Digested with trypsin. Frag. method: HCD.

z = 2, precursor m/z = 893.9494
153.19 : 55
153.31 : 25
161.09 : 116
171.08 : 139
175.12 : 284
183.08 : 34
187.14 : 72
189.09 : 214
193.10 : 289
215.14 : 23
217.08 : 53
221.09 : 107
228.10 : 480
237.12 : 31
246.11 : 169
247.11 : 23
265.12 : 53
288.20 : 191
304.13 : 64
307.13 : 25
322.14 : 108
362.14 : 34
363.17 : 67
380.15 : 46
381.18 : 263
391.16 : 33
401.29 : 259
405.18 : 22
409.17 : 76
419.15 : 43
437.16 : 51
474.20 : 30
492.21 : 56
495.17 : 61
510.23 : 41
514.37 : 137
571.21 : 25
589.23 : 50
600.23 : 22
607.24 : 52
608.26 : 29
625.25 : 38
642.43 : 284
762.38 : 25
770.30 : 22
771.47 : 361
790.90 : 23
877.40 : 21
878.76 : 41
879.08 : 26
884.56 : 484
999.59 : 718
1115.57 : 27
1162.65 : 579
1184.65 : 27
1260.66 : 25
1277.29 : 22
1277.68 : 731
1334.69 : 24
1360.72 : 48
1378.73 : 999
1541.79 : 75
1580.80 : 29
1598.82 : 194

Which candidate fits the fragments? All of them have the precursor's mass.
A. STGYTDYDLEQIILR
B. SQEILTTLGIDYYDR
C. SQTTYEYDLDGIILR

Candidate A. Matched ions (b and y): 18 for A, 2 for B and 4 for C.

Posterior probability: 99%
Fragment ions:
ion	m/z
a2	161.09
b2-H2O	171.08
y1	175.12
b2	189.09
internal GY-CO	193.10
internal TD	217.08
internal GY	221.09
b3-H2O	228.10
internal YT-CO	237.12
b3	246.11
internal YT-H2O	247.11
internal YT	265.12
y2	288.20
internal TGY-H2O	304.13
internal TGY	322.14
internal YTD-H2O	362.14
internal YTD	380.15
a4	381.18
b4-H2O	391.16
y3	401.29
b4	409.17
internal GYTD	437.16
b5-H2O	492.21
internal TDYD	495.17
b5	510.23
y4	514.37
b6-H2O	607.24
b6	625.25
y5	642.43
b7-H2O	770.30
y6	771.47
y13-H2O++	790.90
y7	884.56
y8	999.59
y9	1162.65
y10-NH3	1260.66
y10	1277.68
y11-H2O	1360.72
y11	1378.73
y12	1541.79
y13-H2O	1580.80
y13	1598.82